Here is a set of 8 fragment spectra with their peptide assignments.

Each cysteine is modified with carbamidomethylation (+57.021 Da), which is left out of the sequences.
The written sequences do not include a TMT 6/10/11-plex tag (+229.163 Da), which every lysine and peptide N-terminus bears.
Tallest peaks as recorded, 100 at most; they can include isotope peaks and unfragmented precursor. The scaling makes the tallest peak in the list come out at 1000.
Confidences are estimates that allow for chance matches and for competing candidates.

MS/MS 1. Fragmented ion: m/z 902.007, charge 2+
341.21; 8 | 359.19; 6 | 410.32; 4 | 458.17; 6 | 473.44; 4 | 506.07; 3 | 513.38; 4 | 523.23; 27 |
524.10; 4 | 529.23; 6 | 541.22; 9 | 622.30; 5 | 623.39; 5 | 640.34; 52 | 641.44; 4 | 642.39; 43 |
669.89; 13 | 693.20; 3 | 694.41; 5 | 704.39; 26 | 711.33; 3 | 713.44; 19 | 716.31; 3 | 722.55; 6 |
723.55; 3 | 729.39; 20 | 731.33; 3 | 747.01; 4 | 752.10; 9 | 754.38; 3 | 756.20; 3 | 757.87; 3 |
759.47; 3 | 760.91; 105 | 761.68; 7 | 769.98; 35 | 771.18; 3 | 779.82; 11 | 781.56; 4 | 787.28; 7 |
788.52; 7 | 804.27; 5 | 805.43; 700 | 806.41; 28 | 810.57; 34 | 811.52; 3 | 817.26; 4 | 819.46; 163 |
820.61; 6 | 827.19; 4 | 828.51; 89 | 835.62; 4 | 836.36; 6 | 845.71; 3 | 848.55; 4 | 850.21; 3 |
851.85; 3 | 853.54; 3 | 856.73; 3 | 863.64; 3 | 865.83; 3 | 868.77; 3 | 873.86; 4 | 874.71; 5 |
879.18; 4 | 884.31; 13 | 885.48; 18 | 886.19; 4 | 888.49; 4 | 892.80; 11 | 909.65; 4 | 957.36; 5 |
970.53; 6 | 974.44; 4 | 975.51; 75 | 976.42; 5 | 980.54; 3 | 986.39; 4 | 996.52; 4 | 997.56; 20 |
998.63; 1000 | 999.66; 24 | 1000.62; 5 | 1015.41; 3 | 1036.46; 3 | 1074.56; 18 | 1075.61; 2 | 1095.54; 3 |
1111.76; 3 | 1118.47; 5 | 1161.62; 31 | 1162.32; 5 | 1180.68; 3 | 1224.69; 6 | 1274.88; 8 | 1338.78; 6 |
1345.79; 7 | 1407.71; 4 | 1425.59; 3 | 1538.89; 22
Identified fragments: y7 = 805.43; y9 = 975.51; y11 = 1161.62; b4 = 642.39; b5 = 729.39; b6 = 828.51; b8 = 998.63; b13 = 1538.89; b6-H2O = 810.57; y7+i = 806.41; b6-H2O+i = 811.52; y9+i = 976.42; b8+i = 999.66
Proposed peptide: EVALSVGIPENSIVF
Probability: 90%
Next best: none
Modified residues: only the fixed ones
Elemental formula: C80[13C]4H136N17[15N]O25
Calculated mass: 1802.0029 Da
Termini: one end was not made by the enzyme
Order not shown by the fragments: E1-L4, G7-I8, P9-I13, V14-F15

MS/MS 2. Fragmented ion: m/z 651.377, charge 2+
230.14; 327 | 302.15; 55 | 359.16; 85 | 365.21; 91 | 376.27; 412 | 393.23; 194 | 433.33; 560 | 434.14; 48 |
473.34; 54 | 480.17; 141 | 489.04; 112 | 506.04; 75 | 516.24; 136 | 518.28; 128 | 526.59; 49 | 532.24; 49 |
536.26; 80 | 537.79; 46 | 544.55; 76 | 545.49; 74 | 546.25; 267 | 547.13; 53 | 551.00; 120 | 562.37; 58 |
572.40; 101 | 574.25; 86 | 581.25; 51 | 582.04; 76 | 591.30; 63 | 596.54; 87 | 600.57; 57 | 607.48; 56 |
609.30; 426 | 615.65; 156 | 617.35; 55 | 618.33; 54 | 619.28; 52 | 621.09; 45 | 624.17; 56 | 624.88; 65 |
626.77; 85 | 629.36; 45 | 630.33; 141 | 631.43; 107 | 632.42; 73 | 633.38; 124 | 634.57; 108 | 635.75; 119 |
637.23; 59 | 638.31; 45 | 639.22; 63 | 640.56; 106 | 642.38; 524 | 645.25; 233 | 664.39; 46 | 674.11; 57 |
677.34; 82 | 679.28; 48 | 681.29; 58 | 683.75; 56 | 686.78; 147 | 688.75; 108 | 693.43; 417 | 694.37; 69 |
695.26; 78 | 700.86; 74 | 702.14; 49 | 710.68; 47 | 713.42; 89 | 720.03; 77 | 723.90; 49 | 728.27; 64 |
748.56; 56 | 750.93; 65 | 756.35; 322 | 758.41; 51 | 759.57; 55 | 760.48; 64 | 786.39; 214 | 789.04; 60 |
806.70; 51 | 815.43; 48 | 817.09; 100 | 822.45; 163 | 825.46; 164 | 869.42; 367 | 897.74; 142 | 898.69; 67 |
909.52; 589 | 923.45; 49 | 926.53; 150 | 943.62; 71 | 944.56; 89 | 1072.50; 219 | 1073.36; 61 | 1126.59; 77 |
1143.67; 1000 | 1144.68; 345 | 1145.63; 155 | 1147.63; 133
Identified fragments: y1 = 376.27; y2 = 433.33; y3 = 546.25; y4 = 693.43; y5 = 822.45; y6 = 909.52; b1 = 393.23; b2 = 480.17; b3 = 609.30; b4 = 756.35; b5 = 869.42; b6 = 926.53; y1-NH3 = 359.16; b3-H2O = 591.30; a1 = 365.21; a3 = 581.25; precursor-H2O²⁺ = 642.38; y2+i = 434.14; y3+i = 547.13; y4+i = 694.37
Proposed peptide: YSEFLGK
Probability: 99%
Next best: none
Modified residues: only the fixed ones
Elemental formula: C56[13C]8H98N10[15N]2O16
Calculated mass: 1300.7433 Da
Termini: one end was not made by the enzyme
Order not shown by the fragments: none

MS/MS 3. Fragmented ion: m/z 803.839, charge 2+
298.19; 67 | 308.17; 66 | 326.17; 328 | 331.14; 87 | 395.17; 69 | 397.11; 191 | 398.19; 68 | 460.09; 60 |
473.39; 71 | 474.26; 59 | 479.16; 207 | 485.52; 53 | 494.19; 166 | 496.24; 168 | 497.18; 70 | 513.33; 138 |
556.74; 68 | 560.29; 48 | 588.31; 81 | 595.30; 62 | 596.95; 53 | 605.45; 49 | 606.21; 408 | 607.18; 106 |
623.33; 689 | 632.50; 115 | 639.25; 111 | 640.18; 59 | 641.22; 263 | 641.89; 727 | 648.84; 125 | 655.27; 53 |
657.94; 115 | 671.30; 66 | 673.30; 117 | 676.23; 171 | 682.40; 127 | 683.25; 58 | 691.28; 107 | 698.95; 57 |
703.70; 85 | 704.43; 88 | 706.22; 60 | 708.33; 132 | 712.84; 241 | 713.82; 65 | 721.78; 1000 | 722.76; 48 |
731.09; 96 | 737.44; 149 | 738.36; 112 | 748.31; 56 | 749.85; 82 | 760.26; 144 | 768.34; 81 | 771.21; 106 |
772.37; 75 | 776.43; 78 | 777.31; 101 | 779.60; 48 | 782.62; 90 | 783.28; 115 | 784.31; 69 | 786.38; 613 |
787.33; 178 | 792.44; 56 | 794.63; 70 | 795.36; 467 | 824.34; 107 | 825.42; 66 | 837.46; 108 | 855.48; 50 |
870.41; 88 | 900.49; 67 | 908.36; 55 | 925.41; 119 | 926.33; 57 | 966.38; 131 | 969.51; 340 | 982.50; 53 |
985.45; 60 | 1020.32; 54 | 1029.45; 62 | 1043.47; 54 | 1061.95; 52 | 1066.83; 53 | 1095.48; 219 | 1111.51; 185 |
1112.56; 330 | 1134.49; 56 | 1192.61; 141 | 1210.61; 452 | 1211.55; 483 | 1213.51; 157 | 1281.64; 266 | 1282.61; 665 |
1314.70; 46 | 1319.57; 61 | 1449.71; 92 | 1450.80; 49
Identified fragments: y2 = 326.17; y3 = 397.11; y4 = 496.24; y6 = 682.40; y7 = 783.28; y8 = 870.41; b4 = 737.44; b5 = 824.34; b6 = 925.41; b7 = 982.50; b8 = 1111.51; b9 = 1210.61; b10 = 1281.64; y2-H2O = 308.17; b9-H2O = 1192.61; y3+i = 398.19; y4+i = 497.18; y6+i = 683.25; y7+i = 784.31; b5+i = 825.42; b6+i = 926.33
Proposed peptide: CEM[Oxidation]ASTGEVACF
Probability: 99%
Next best: none
Modified residues: oxidation on M3
Elemental formula: C62[13C]4H104N15[15N]O24S3
Calculated mass: 1605.6676 Da
Termini: one end was not made by the enzyme
Order not shown by the fragments: C1-A4, C11-F12

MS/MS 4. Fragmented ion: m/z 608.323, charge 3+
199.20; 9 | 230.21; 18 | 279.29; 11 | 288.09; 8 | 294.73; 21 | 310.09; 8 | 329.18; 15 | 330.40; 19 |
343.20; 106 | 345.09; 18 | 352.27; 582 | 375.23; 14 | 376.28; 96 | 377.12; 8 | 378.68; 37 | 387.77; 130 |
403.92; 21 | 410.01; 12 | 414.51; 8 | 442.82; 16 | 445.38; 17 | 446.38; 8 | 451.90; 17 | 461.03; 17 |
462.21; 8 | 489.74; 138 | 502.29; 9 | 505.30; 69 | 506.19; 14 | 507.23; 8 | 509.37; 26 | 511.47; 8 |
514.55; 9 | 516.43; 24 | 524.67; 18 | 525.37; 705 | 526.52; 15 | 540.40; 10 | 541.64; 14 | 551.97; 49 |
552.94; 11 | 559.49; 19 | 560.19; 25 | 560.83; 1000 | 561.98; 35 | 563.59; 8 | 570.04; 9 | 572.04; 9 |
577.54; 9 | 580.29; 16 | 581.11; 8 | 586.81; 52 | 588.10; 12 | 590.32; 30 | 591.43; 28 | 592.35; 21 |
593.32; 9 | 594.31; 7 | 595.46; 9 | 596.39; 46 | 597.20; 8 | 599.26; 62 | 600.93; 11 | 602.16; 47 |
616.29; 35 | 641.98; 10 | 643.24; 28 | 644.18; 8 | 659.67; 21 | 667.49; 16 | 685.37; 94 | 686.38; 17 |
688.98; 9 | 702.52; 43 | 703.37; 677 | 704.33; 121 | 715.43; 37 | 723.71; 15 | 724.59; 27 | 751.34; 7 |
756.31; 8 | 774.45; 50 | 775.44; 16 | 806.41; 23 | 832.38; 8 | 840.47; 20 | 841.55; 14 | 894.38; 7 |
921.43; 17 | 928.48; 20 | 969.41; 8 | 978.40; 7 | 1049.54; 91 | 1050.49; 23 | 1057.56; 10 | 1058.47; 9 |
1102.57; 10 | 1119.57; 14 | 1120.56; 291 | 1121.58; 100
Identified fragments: y1 = 376.28; y2 = 505.30; y4 = 703.37; y4²⁺ = 352.27; y5 = 774.45; y5²⁺ = 387.77; y8²⁺ = 509.37; b4 = 643.24; b5 = 806.41; b7²⁺ = 489.74; b8 = 1049.54; b8²⁺ = 525.37; b9 = 1120.56; b9²⁺ = 560.83; b12²⁺ = 724.59; y4-H2O = 685.37; y4-H2O²⁺ = 343.20; b8-H2O²⁺ = 516.43; b9-H2O²⁺ = 551.97; b12-H2O²⁺ = 715.43; y1+i = 377.12; y2+i = 506.19; b4+i = 644.18; y4-H2O+i = 686.38; y4+i = 704.33; y5+i = 775.44; b8+i = 1050.49; b9+i = 1121.58
Proposed peptide: DINAYN[Deamidated]GAAPTEK
Probability: 98%
Next best: none
Modified residues: deamidation on N6
Elemental formula: C74[13C]8H129N17[15N]2O27
Calculated mass: 1821.9514 Da
Order not shown by the fragments: D1-A4, N6-G7, P10-T11

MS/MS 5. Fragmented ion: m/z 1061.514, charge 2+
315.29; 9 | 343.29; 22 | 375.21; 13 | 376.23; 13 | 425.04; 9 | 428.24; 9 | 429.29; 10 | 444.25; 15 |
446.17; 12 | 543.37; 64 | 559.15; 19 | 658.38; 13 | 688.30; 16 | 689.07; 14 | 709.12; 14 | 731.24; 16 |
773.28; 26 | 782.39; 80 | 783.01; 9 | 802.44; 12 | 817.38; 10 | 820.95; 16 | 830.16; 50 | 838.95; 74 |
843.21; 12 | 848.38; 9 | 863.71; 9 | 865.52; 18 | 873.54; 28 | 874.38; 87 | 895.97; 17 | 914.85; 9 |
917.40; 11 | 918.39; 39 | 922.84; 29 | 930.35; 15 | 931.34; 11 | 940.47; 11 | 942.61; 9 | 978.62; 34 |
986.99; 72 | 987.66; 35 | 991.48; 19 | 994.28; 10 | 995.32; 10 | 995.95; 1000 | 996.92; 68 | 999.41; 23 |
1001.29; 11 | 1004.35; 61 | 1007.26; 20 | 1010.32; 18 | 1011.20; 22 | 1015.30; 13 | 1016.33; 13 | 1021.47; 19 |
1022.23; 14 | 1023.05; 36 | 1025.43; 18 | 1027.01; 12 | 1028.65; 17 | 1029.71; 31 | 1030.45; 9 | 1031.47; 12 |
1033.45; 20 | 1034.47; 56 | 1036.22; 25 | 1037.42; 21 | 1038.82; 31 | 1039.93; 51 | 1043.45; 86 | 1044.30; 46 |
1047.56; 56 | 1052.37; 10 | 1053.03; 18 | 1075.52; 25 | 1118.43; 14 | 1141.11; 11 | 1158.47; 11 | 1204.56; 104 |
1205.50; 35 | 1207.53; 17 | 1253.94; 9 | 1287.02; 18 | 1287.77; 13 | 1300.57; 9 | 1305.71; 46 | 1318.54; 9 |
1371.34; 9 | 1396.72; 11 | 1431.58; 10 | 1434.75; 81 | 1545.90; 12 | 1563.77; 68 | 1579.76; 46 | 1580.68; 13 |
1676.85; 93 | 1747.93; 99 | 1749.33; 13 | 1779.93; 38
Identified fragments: y8 = 918.39; y15 = 1579.76; y17 = 1779.93; b1 = 343.29; b3 = 543.37; b9 = 1075.52; b10 = 1204.56; b11 = 1305.71; b12 = 1434.75; b13 = 1563.77; b14 = 1676.85; b15 = 1747.93; b8-NH3 = 987.66; y15+i = 1580.68
Proposed peptide: ITVN[Deamidated]GDSSAETEELANEI
Probability: 98%
Next best: none
Modified residues: deamidation on N4
Elemental formula: C85[13C]4H145N20[15N]O38
Calculated mass: 2121.0164 Da
Order not shown by the fragments: T2-V3, N4-A9, N16-I18

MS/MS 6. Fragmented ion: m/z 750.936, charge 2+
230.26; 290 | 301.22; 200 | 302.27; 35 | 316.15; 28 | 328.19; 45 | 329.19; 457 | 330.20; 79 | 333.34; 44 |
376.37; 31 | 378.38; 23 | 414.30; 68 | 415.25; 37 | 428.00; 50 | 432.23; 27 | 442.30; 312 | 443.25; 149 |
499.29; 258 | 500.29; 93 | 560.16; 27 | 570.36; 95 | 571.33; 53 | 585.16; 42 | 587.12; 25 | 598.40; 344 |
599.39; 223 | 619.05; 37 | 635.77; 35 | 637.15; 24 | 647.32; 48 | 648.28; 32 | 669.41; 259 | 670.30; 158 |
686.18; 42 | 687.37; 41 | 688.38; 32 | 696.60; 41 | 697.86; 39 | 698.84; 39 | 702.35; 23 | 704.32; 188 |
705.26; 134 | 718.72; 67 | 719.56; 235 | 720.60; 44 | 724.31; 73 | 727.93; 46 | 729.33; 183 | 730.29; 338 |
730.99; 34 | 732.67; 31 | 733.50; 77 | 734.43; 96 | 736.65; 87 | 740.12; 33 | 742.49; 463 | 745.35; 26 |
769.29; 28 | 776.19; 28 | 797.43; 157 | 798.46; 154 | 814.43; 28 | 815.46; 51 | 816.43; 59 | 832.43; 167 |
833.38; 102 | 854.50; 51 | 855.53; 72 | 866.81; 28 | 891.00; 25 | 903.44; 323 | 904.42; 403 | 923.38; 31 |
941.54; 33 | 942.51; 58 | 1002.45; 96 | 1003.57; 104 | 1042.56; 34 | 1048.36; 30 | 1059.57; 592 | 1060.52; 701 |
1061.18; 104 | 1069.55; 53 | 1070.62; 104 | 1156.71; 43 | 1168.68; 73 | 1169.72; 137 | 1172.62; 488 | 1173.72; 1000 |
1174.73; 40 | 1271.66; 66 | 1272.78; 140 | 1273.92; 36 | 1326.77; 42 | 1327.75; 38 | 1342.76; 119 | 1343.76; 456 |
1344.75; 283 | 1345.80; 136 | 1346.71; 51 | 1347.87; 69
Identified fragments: y4 = 432.23; y5 = 560.16; y6 = 647.32; y7 = 704.32; y8 = 832.43; y9 = 903.44; y10 = 1002.45; y11 = 1059.57; y12 = 1172.62; b1 = 329.19; b2 = 442.30; b3 = 499.29; b4 = 598.40; b5 = 669.41; b6 = 797.43; b7 = 854.50; b8 = 941.54; b9 = 1069.55; b10 = 1168.68; b12 = 1326.77; y3-NH3 = 316.15; y8-H2O = 814.43; y8-NH3 = 815.46; y11-NH3 = 1042.56; a1 = 301.22; a4 = 570.36; b3+i = 500.29; y8+i = 833.38; b12+i = 1327.75
Proposed peptide: VIGVAQGSQVTGR
Probability: 99%
Next best: none
Modified residues: only the fixed ones
Elemental formula: C61[13C]4H114N19[15N]O20
Calculated mass: 1499.8623 Da
Termini: one end was not made by the enzyme
Order not shown by the fragments: T11-G12

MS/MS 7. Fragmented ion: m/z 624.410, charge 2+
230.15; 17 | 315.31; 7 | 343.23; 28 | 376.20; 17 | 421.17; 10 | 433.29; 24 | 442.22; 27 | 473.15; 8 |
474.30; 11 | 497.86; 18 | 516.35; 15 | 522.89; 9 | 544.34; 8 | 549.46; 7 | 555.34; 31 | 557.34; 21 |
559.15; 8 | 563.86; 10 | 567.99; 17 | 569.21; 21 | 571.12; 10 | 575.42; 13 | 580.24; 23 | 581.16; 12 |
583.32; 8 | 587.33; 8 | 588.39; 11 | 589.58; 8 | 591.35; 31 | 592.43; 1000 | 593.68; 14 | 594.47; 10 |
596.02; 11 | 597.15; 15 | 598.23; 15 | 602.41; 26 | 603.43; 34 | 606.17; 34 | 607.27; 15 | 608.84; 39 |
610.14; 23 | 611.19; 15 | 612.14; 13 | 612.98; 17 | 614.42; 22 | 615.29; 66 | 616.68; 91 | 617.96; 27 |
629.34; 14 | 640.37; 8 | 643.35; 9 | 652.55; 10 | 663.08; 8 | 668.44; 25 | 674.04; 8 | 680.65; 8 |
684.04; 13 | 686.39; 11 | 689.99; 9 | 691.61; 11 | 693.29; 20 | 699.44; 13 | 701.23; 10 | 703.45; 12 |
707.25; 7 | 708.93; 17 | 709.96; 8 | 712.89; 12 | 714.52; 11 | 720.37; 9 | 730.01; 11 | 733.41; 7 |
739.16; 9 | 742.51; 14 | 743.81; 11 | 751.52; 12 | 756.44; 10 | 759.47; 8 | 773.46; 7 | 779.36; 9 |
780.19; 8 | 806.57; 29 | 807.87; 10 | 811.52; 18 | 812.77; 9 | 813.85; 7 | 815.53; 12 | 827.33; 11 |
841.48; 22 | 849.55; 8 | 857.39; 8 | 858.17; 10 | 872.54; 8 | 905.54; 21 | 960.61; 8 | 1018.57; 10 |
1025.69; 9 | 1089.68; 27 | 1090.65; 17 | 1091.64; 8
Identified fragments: y2 = 433.29; y3 = 580.24; y5 = 806.57; y6 = 905.54; b1 = 343.23; b2 = 442.22; b3 = 555.34; b4 = 668.44; precursor-H2O²⁺ = 615.29
Proposed peptide: LVLLM[Oxidation]GK
Probability: 85%
Next best: none
Modified residues: oxidation on M5
Elemental formula: C52[13C]8H108N10[15N]2O13S
Calculated mass: 1246.8089 Da
Termini: one end was not made by the enzyme
Order not shown by the fragments: G6-K7

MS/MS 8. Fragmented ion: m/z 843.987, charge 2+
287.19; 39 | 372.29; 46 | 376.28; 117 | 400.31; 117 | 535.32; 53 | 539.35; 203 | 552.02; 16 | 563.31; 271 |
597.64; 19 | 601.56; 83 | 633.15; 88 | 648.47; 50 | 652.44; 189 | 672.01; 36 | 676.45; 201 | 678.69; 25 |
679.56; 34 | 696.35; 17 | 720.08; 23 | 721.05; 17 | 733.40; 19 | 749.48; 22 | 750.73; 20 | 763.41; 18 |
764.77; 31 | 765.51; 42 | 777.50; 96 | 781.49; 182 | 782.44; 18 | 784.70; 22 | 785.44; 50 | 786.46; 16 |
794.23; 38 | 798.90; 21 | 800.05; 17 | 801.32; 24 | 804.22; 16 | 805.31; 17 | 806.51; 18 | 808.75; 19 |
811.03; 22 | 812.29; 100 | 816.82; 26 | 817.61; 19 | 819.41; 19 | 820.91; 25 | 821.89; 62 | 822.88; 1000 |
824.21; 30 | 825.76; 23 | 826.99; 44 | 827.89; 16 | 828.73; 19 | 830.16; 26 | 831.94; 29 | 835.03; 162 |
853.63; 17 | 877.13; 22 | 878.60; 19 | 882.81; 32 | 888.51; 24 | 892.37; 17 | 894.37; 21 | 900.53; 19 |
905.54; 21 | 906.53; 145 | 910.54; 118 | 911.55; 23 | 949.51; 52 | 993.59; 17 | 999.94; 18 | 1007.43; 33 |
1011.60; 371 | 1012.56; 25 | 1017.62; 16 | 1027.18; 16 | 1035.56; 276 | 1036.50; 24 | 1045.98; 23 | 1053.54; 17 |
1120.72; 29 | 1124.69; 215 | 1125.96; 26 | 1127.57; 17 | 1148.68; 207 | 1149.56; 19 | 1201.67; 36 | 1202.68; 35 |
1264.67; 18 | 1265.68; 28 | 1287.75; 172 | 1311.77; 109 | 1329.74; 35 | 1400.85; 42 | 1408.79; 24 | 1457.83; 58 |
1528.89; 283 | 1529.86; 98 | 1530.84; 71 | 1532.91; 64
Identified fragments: y1 = 376.28; y2 = 539.35; y3 = 652.44; y4 = 781.49; y5 = 910.54; y6 = 1011.60; y7 = 1124.69; y8 = 1287.75; y9 = 1400.85; b1 = 287.19; b2 = 400.31; b3 = 563.31; b4 = 676.45; b5 = 777.50; b6 = 906.53; b7 = 1035.56; b8 = 1148.68; b9 = 1311.77; b6-H2O = 888.51; b7-H2O = 1017.62; a2 = 372.29; a3 = 535.32; a4 = 648.47; a5 = 749.48; a8 = 1120.72; precursor-H2O²⁺ = 835.03; y4+i = 782.44; y5+i = 911.55; y6+i = 1012.56; b7+i = 1036.50; b8+i = 1149.56
Proposed peptide: GLYITEEIYK
Probability: 99%
Next best: none
Modified residues: only the fixed ones
Elemental formula: C74[13C]8H129N13[15N]2O22
Calculated mass: 1685.9646 Da
Termini: one end was not made by the enzyme
Order not shown by the fragments: none

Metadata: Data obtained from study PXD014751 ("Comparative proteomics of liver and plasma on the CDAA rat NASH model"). The origin of the sample is Rattus norvegicus. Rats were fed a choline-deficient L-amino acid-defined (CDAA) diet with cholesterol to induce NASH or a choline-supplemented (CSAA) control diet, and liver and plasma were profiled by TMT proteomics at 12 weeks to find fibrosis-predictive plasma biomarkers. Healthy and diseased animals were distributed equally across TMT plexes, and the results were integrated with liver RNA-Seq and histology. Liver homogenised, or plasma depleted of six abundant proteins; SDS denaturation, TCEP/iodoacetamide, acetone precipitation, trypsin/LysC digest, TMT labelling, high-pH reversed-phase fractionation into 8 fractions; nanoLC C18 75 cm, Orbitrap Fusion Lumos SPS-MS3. The sample: strain: Han Wistar (RjHan:WI); time: 12 weeks on diet; diet: CDAA and CSAA animals mixed in one TMT plex. Enzymatic digestion was performed using trypsin. Peptides were fragmented with CID and the spectra were recorded on Orbitrap Fusion Lumos. Fragment masses are of low resolution, good to about 0.5 m/z.